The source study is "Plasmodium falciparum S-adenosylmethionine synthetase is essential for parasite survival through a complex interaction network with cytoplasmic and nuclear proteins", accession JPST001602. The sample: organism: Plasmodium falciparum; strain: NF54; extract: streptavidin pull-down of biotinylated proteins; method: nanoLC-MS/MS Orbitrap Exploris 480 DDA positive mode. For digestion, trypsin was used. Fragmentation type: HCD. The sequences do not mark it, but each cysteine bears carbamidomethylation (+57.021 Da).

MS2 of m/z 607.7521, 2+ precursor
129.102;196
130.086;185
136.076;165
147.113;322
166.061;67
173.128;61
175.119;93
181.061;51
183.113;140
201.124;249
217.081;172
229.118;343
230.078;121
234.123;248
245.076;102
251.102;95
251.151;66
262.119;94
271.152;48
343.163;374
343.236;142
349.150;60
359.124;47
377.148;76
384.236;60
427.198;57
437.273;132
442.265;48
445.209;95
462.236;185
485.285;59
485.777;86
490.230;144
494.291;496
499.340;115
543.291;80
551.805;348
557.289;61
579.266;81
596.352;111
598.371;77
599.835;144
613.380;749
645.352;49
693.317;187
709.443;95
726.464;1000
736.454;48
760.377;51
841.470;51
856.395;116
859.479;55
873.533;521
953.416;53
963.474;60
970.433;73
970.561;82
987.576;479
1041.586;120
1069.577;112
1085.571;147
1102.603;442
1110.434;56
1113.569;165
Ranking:
* DENYNCMLR (90%)
Modifications: only the fixed ones | Calculated monoisotopic mass: 1213.4856 Da | Stretches of unproven order: D1-E2, C6-L8
Peaks accounted for: 136.076 is immonium Y | 175.119 is y1 | 217.081 is a2 | 245.076 is b2 | 359.124 is b3 | 579.266 is y4 | 693.317 is y5 | 856.395 is y6 | 970.433 is y7
Probably co-isolated: LDNFINRPVK (2+, m/z 608.35): 147.113 is y1 | 229.118 is b2 | 343.163 is b3 | 343.236 is y3 | 490.230 is b4 | 613.380 is y5 | 726.464 is y6 | 873.533 is y7 | 987.576 is y8 | 1069.577 is b9 | 1102.603 is y9